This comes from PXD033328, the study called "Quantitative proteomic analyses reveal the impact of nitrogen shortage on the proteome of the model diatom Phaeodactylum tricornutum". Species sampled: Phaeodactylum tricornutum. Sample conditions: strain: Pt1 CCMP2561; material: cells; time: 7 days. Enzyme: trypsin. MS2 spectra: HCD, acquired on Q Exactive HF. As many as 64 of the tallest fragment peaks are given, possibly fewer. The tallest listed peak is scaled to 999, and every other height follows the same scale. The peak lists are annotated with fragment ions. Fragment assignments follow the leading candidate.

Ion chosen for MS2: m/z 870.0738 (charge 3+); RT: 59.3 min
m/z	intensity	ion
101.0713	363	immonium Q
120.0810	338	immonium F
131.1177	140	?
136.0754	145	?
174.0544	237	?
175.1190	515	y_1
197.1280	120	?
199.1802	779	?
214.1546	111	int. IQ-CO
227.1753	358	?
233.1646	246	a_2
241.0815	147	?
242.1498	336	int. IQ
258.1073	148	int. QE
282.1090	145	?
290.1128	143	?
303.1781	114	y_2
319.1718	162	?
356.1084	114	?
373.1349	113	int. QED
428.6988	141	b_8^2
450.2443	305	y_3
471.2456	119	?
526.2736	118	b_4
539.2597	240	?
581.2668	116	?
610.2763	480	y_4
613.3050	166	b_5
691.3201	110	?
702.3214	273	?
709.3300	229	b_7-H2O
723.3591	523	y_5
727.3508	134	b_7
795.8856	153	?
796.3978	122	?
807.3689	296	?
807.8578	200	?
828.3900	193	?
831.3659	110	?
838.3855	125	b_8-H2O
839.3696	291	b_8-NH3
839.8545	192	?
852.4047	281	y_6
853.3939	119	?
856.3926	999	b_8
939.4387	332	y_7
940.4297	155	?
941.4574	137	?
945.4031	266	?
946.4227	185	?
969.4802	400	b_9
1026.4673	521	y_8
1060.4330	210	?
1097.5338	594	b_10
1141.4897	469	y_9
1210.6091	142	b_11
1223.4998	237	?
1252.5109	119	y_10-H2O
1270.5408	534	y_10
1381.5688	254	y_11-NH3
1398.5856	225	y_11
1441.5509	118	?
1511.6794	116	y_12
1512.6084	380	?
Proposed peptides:
- FIQHSGGEIQIQEDSSELC[+57.0215]FQR | 0.99
Calculated mass: 2607.2024 Da
Mass error: -1.1 ppm
Intensity explained: 60%
Backbone bonds with an ion: 17 of 21
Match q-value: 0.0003
Protein: TRD3 (TRD3, B7G0V1)
Location: 193-214
Residues the ladder does not order: F1-H4